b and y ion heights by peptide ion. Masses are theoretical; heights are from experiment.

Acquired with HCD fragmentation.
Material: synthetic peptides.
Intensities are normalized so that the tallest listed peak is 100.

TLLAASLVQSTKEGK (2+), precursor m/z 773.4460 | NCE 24
147.113 : 6 y1
204.134 : 21 y2
215.139 : 46 b2
328.223 : 37 b3
333.177 : 15 y3
399.260 : 24 b4
461.272 : 6 y4
470.297 : 14 b5
538.801 : 4 y10(2+)
557.329 : 8 b6
562.320 : 5 y5
574.320 : 11 y11(2+)
609.838 : 33 y12(2+)
649.352 : 26 y6
666.380 : 100 y13(2+)
670.413 : 8 b7
722.922 : 5 y14(2+)
769.482 : 12 b8
777.410 : 37 y7
876.479 : 55 y8
897.540 : 3 b9
989.563 : 27 y9
1076.595 : 66 y10
1147.632 : 49 y11
1218.669 : 47 y12
1331.753 : 21 y13
1342.758 : 20 b13
1399.779 : 5 b14

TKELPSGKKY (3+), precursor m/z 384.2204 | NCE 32
182.081 : 23 y1
230.150 : 28 b2
248.150 : 5 y4(2+)
285.168 : 3 b5(2+)
310.176 : 40 y2
340.192 : 100 y6(2+)
359.193 : 25 b3
396.734 : 7 y7(2+)
438.271 : 5 y3
461.256 : 9 y8(2+)
472.277 : 35 b4
485.290 : 5 b9(2+)
495.293 : 24 y4
525.303 : 11 y9(2+)
569.329 : 2 b5
582.325 : 46 y5
679.377 : 63 y6
792.461 : 4 y7
921.504 : 3 y8

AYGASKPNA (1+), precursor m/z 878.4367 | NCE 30
204.098 : 3 y2
235.108 : 24 b2
292.129 : 100 b3
301.151 : 63 y3
363.166 : 54 b4
429.246 : 45 y4
450.198 : 69 b5
516.278 : 25 y5
578.293 : 49 b6
587.315 : 6 y6
644.336 : 15 y7
675.346 : 12 b7
789.389 : 12 b8
807.400 : 6 y8

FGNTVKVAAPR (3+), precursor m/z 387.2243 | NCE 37
172.108 : 3 y3(2+)
175.119 : 48 y1
205.097 : 10 b2
272.172 : 28 y2
319.140 : 5 b3
321.208 : 9 y6(2+)
343.209 : 21 y3
370.742 : 1 y7(2+)
373.713 : 21 b7(2+)
414.246 : 100 y4
506.799 : 4 y10(2+)
513.314 : 98 y5
641.409 : 78 y6
740.478 : 18 y7
841.525 : 3 y8